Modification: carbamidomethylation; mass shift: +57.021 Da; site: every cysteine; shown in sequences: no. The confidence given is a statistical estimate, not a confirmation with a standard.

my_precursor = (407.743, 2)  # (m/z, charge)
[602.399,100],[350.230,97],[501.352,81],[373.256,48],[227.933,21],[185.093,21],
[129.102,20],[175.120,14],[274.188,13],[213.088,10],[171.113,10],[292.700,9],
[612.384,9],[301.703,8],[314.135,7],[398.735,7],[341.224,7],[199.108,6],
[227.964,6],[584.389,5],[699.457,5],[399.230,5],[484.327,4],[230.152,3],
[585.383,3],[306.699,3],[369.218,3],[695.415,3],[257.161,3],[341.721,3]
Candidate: DPTKVVR
Estimated confidence: 0.99
Alternatives: none in contention
Explained intensity: 87% | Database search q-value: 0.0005
Ions assigned:
[602.399,100] = y5,[350.230,97] = y6++,[501.352,81] = y4,[373.256,48] = y3,[227.933,21] = n/a,[185.093,21] = a2,
[129.102,20] = n/a,[175.120,14] = y1,[274.188,13] = y2,[213.088,10] = b2,[171.113,10] = internal-PT-CO,[292.700,9] = y5-H2O++,
[612.384,9] = n/a,[301.703,8] = y5++,[314.135,7] = b3,[398.735,7] = prec-H2O++,[341.224,7] = y6-H2O++,[199.108,6] = internal-PT,
[227.964,6] = n/a,[584.389,5] = y5-H2O,[699.457,5] = y6,[399.230,5] = prec-NH3++,[484.327,4] = y4-NH3,[230.152,3] = internal-TK,
[585.383,3] = n/a,[306.699,3] = n/a,[369.218,3] = n/a,[695.415,3] = n/a,[257.161,3] = y2-NH3,[341.721,3] = y6-NH3++

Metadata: The study's record names Mus musculus and Heterocephalus glaber. Recorded for this sample: extract: in-gel tryptic digest. Digestion of the proteins employed trypsin. Setup: Orbitrap Exploris 480, HCD.